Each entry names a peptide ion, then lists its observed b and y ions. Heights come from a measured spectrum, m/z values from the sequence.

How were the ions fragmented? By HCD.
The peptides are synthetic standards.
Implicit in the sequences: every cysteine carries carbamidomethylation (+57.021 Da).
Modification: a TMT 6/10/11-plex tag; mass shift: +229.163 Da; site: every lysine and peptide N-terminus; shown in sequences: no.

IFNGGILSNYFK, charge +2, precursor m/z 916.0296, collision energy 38
343.25; 100 b1
376.28; 69 y1
490.32; 41 b2
523.34; 49 y2
604.37; 31 b3
661.39; 19 b4
686.41; 29 y3
718.41; 49 b5
800.45; 22 y4
831.49; 48 b6
887.48; 41 y5
944.58; 26 b7
1000.57; 26 y6
1031.61; 14 b8
1113.65; 4 y7
1145.65; 16 b9
1170.67; 7 y8
1227.69; 15 y9
1308.71; 7 b10
1341.74; 12 y10
1455.78; 3 b11
1488.80; 16 y11

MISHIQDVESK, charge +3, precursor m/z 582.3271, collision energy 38
349.70; 100 b4(2+)
361.21; 19 b1
376.28; 25 y1
406.24; 14 b5(2+)
463.31; 54 y2
470.27; 16 b6(2+)
474.29; 25 b2
527.78; 42 b7(2+)
561.33; 78 b3
577.32; 3 b8(2+)
592.35; 42 y3
641.84; 1 b9(2+)
691.42; 22 y4
698.39; 44 b4
806.45; 23 y5
811.47; 6 b5
934.50; 13 y6
1047.59; 2 y7
1054.56; 1 b7

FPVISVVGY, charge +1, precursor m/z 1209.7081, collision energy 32
338.17; 2 y3
377.24; 92 b1
474.29; 16 b2
524.27; 1 y5
573.36; 72 b3
686.44; 74 b4
773.48; 100 b5
833.48; 9 y8
872.54; 73 b6
971.61; 56 b7
1028.63; 17 b8

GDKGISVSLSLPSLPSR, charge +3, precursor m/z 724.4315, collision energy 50
175.12; 100 y1
262.15; 9 y2
280.16; 38 y5(2+)
287.19; 14 b1
359.20; 69 y3
380.24; 11 b3(2+)
402.22; 90 b2
408.75; 40 b4(2+)
465.29; 44 b5(2+)
472.29; 35 y4
508.81; 98 b6(2+)
558.34; 40 b7(2+)
559.32; 26 y5
578.34; 2 y11(2+)
601.86; 65 b8(2+)
656.37; 65 y6
658.40; 16 b9(2+)
701.92; 9 b10(2+)
758.46; 4 b11(2+)
759.48; 7 b3
769.46; 12 y7
816.50; 21 b4
856.49; 17 y8
929.58; 15 b5
969.57; 7 y9
1016.61; 12 b6
1056.60; 15 y10
1115.68; 6 b7
1155.67; 4 y11
1202.71; 6 b8
1242.71; 6 y12
1412.81; 2 y14

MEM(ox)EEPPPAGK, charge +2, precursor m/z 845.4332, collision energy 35
349.72; 7 y5(2+)
361.21; 9 b1
376.28; 10 y1
398.25; 7 y6(2+)
433.30; 15 y2
490.25; 11 b2
504.33; 5 y3
601.39; 28 y4
637.29; 3 b3
698.44; 51 y5
766.33; 6 b4
795.49; 100 y6
895.37; 12 b5
924.54; 4 y7
992.43; 2 b6
1053.58; 3 y8

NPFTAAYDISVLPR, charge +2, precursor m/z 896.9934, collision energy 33
175.12; 4 y1
272.17; 12 y2
344.21; 100 b1
385.26; 6 y3
441.27; 5 b2
484.32; 2 y4
571.36; 4 y5
588.33; 9 b3
684.44; 43 y6
689.38; 8 b4
725.39; 2 y13(2+)
760.42; 7 b5
799.47; 3 y7
831.46; 8 b6
962.53; 4 y8
994.52; 3 b7
1033.57; 6 y9
1104.60; 6 y10
1109.55; 16 b8
1205.65; 6 y11
1222.63; 2 b9
1309.66; 2 b10
1449.77; 21 y13
1521.82; 1 b12